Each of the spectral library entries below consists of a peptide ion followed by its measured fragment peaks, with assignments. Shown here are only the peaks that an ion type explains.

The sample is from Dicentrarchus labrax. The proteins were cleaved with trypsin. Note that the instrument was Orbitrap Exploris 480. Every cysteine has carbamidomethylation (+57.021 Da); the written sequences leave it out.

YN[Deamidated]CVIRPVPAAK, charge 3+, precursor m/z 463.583
129.102 -> 16 y1-H2O
130.086 -> 9 y1-NH3
133.043 -> 1 imm C(cam)
136.075 -> 100 imm Y
147.113 -> 14 y1
169.097 -> 2 int PA
200.139 -> 2 y2-H2O
218.150 -> 10 y2
240.134 -> 2 int PAA
248.070 -> 2 int N[Deamidated]C-CO
262.070 -> 1 b2-NH3
276.063 -> 4 int N[Deamidated]C
279.096 -> 4 b2
369.735 -> 3 y7(2+)
375.134 -> 2 int N[Deamidated]CV
386.239 -> 13 y4
426.280 -> 4 y8(2+)
475.811 -> 9 y9(2+)
555.827 -> 9 y10(2+)
582.361 -> 2 y6
604.831 -> 3 y11-NH3(2+)
613.339 -> 39 y11(2+)
738.463 -> 2 y7
851.546 -> 3 y8
950.613 -> 2 y9
Confidence: almost certain, 99%

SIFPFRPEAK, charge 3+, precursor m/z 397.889
120.081 -> 52 imm F
129.102 -> 21 y1-H2O
130.086 -> 12 y1-NH3
147.113 -> 19 y1
173.128 -> 100 a2
200.140 -> 4 y2-H2O
201.124 -> 15 b2
217.133 -> 7 int FP-CO
218.151 -> 15 y2
245.128 -> 3 int FP
282.161 -> 2 y7(3+)
282.495 -> 2 y7(3+) 13C
374.210 -> 2 y6(2+)
413.736 -> 5 y7-H2O(2+)
414.228 -> 4 b7-H2O(2+)
422.737 -> 58 y7(2+)
444.244 -> 3 y4
496.272 -> 24 y8(2+)
548.302 -> 2 int FPFR
600.341 -> 3 y5
627.326 -> 12 int PFRPE
698.366 -> 7 int PFRPEA
729.402 -> 2 y6-H2O
747.414 -> 17 y6
827.447 -> 2 b7-H2O
844.469 -> 17 y7
845.461 -> 10 b7
Confidence: almost certain, 99%

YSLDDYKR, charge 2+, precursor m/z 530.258
136.076 -> 100 imm Y
173.128 -> 12 int SL-CO
175.119 -> 20 y1
201.123 -> 6 int SL
223.108 -> 30 a2
229.119 -> 2 int LD
233.092 -> 5 b2-H2O
251.103 -> 17 b2
303.214 -> 2 y2
346.175 -> 2 b3-H2O
348.670 -> 4 y5(2+)
405.211 -> 12 y6(2+)
448.727 -> 17 y7(2+)
466.277 -> 15 y3
521.255 -> 2 prec-H2O(2+)
521.755 -> 2 prec-H2O(2+) 13C
581.304 -> 19 y4
678.320 -> 2 y5-H2O
696.331 -> 44 y5
792.390 -> 2 y6-NH3
809.415 -> 41 y6
878.442 -> 2 y7-H2O
896.447 -> 47 y7
Confidence: almost certain, 99%

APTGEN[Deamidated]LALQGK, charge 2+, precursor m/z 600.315
129.102 -> 62 y1-H2O
130.086 -> 17 y1-NH3
141.066 -> 7 int TG-H2O
141.102 -> 100 a2
147.112 -> 36 y1
159.076 -> 12 int TG
169.097 -> 72 b2
171.112 -> 27 int PT-CO
186.124 -> 12 y2-H2O
199.107 -> 36 int PT
204.134 -> 70 y2
252.136 -> 9 b3-H2O
270.143 -> 27 b3
314.183 -> 16 y3-H2O
315.165 -> 25 y3-NH3
327.166 -> 10 b4
332.192 -> 47 y3
385.175 -> 21 int PTGE
445.276 -> 28 y4
456.208 -> 10 b5
500.199 -> 10 int PTGEN[Deamidated]
507.268 -> 7 y10-H2O(2+)
516.315 -> 44 y5
555.800 -> 14 y11-H2O(2+)
556.279 -> 9 y11-NH3(2+)
564.799 -> 85 y11(2+)
571.239 -> 12 b6
591.317 -> 8 prec-H2O(2+)
629.398 -> 52 y6
666.314 -> 9 b7-H2O
684.322 -> 13 b7
744.425 -> 66 y7
755.364 -> 10 b8
873.474 -> 19 y8
930.490 -> 79 y9
1013.538 -> 10 y10-H2O
1014.525 -> 10 y10-NH3
1031.538 -> 100 y10
1128.605 -> 8 y11
Confidence: almost certain, 99%

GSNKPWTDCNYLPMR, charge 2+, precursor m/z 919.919
145.061 -> 2 b2
159.092 -> 1 imm W
175.119 -> 5 y1
241.094 -> 2 b3-H2O
243.145 -> 13 int NK
256.145 -> 2 int PW-CO
259.104 -> 3 b3
284.139 -> 3 int PW
330.177 -> 2 int SNK
369.188 -> 8 b4-H2O
370.172 -> 7 b4-NH3
385.187 -> 2 int PWT
387.198 -> 4 b4
403.212 -> 18 y3
467.226 -> 2 b5-NH3
484.253 -> 3 b5
500.211 -> 1 int PWTD
516.297 -> 4 y4
670.331 -> 2 b6
679.363 -> 2 y5
717.814 -> 1 y11-H2O(2+)
726.824 -> 6 y11(2+)
790.872 -> 5 y12(2+)
793.402 -> 2 y6
847.889 -> 1 y13(2+)
886.401 -> 2 b8
910.918 -> 2 prec-H2O(2+)
911.409 -> 5 prec-NH3(2+)
953.433 -> 12 y7
1068.461 -> 8 y8
1169.508 -> 14 y9
1355.589 -> 12 y10
1408.633 -> 2 a12
1419.606 -> 1 b12-NH3
1434.630 -> 2 y11-H2O
1435.627 -> 3 y11-H2O 13C
1436.618 -> 4 b12
1452.641 -> 100 y11
Confidence: almost certain, 99%